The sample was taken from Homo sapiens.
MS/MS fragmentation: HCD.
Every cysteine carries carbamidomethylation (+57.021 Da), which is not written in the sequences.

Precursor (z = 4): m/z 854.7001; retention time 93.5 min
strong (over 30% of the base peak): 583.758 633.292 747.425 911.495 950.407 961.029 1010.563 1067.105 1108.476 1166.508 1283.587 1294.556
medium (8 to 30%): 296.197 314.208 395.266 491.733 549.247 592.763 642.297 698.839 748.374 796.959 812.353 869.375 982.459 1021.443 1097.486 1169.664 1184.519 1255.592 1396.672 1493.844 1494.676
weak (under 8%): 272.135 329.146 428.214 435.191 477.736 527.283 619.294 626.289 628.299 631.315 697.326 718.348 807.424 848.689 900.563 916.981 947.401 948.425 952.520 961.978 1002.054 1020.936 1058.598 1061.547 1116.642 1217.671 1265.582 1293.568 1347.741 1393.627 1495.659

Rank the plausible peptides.
DRPQEADGIDSVIVVDNVPQVGPDRLEKLKN (almost certain)

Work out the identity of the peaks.
y17^2+ (961.029), y18^2+ (1010.563), y13^2+ (747.425), y19^2+ (1067.105), y16^2+ (911.495), b12 (1283.587), b11-H2O (1166.508), b11-H2O^2+ (583.758), b12-H2O^2+ (633.292), b11^2+ (592.763), y13 (1493.844), b11 (1184.519), b8 (869.375), b9 (982.459), b12^2+ (642.297), b13^2+ (698.839), b13 (1396.672), b10 (1097.486), b7 (812.353), y14^2+ (796.959), b9^2+ (491.733), b14^2+ (748.374), y10 (1169.664), a12 (1255.592), b10^2+ (549.247), b6 (697.326), int VVDN (428.214), int QEA (329.146), y17-NH3^2+ (952.520), y22^2+ (1217.671), y18-NH3^2+ (1002.054), b2 (272.135), y7 (900.563), b18^2+ (961.978), y20^2+ (1116.642), y19-NH3^2+ (1058.598), b5 (626.289), b12-H2O (1265.582), b8^2+ (435.191)

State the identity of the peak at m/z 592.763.
At m/z 592.763 the ion is b11^2+, which denotes the first 11 residues (DRPQEADGIDS), charge 2+.

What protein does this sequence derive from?
Eukaryotic translation initiation factor 3 subunit B (EIF3B, P55884), residues 175 to 205.

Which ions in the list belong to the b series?
b2, b5, b6, b7, b8, b9, b10, b11, b12, b13, b14 and b18.